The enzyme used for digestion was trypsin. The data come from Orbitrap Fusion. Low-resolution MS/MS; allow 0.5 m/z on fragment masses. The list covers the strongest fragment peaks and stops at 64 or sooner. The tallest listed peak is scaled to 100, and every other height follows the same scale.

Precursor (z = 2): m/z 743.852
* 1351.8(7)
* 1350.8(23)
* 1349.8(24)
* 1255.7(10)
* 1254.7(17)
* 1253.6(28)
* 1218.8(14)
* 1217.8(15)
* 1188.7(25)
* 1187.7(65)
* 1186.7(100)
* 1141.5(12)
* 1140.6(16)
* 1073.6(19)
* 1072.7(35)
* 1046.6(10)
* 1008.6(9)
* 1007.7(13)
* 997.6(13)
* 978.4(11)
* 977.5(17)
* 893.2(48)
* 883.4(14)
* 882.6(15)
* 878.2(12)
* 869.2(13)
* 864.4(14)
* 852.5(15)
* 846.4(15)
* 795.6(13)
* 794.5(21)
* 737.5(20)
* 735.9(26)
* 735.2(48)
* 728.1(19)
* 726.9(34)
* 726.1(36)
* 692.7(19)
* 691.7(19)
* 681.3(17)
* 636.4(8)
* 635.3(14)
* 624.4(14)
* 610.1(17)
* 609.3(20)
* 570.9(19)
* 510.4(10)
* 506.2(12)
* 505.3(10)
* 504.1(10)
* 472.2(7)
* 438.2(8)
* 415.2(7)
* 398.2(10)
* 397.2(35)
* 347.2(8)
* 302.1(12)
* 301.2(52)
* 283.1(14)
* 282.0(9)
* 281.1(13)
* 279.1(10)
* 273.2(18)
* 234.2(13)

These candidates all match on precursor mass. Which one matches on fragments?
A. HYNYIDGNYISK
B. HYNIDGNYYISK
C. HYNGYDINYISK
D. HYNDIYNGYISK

C, that is, HYNGYDINYISK.

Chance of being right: 0.99
Fragment ions: 1186.7 is y10; 1187.7 is y10 isotope; 301.2 is b2; 735.2 is prec-H2O++; 1072.7 is y9; 397.2 is b3-H2O; 1253.6 is b10; 1349.8 is y11; 1350.8 is y11 isotope; 737.5 is y6; 570.9 is b9++; 1073.6 is y9 isotope; 273.2 is a2; 1254.7 is b10 isotope; 977.5 is b8; 1140.6 is b9; 852.5 is y7; 846.4 is b7-NH3; 624.4 is y5; 635.3 is b5; 997.6 is y8-H2O; 234.2 is y2; 1141.5 is b9 isotope; 978.4 is b8 isotope; 510.4 is y4; 347.2 is y3; 472.2 is b4; 415.2 is b3